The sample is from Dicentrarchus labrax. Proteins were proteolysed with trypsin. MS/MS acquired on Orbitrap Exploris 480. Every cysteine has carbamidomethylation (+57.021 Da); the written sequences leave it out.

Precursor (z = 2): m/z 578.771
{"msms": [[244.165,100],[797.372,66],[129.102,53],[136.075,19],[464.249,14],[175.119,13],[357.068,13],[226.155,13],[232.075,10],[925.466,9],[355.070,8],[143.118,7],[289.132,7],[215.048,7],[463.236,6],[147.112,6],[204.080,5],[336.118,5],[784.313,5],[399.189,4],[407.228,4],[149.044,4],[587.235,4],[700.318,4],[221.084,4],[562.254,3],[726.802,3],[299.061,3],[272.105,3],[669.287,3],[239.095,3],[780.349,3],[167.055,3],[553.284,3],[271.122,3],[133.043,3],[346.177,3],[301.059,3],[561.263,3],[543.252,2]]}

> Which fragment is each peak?
797.37 (y6); 175.12 (y1); 232.08 (b2); 925.47 (y7); 463.24 (y7(2+)); 204.08 (a2); 399.19 (y6(2+)); 587.24 (y4); 700.32 (y5); 780.35 (y6-17); 553.28 (b5-17); 133.04 (C(cam) immonium); 543.25 (y8(2+))

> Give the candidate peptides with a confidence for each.
* ACKPLCHDR (99%)

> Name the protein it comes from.
Cystatin fetuin-A-type domain-containing protein (ahsg1, A0A8P4FWC9), residues 214 to 222.

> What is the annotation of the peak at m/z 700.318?
At m/z 700.318 the ion is y5, which denotes the last 5 residues (LCHDR), charge 1+.